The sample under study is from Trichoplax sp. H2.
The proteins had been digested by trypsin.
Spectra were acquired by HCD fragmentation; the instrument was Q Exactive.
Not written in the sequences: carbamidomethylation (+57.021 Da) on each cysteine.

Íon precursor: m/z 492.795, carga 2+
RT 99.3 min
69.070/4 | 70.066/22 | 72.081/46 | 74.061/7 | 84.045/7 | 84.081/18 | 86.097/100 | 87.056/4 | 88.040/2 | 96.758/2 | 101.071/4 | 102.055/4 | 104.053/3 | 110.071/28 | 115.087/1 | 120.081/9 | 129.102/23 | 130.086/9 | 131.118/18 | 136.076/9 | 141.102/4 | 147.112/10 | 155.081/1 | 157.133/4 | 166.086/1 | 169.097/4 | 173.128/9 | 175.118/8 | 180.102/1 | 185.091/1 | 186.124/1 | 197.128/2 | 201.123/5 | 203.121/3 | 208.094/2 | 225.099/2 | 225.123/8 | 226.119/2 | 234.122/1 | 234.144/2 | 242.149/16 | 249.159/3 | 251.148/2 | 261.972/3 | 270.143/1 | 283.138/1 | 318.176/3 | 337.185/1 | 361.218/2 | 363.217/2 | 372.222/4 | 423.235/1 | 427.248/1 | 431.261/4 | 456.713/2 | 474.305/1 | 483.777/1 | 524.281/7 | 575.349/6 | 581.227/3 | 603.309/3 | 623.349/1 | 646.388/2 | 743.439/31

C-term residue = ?
Residue: arginine (R).

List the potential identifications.
IQPATISVR
Posterior probability: 0.99

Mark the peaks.
70.066 [imm. P]; 72.081 [imm. V]; 74.061 [imm. T]; 84.045 [imm. Q-NH3]; 86.097 [imm. L/I]; 101.071 [imm. Q]; 141.102 [PA-CO internal]; 169.097 [PA internal]; 173.128 [IS-CO internal]; 175.118 [y1+]; 201.123 [IS internal]; 225.123 [b2-NH3+]; 226.119 [QP internal]; 242.149 [b2+]; 270.143 [PAT internal]; 361.218 [y3+]; 363.217 [y7-H2O++]; 372.222 [y7++]; 427.248 [y8-H2O++]; 474.305 [y4+]; 575.349 [y5+]; 646.388 [y6+]; 743.439 [y7+]

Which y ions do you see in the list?
y1, y3, y4, y5, y6 and y7.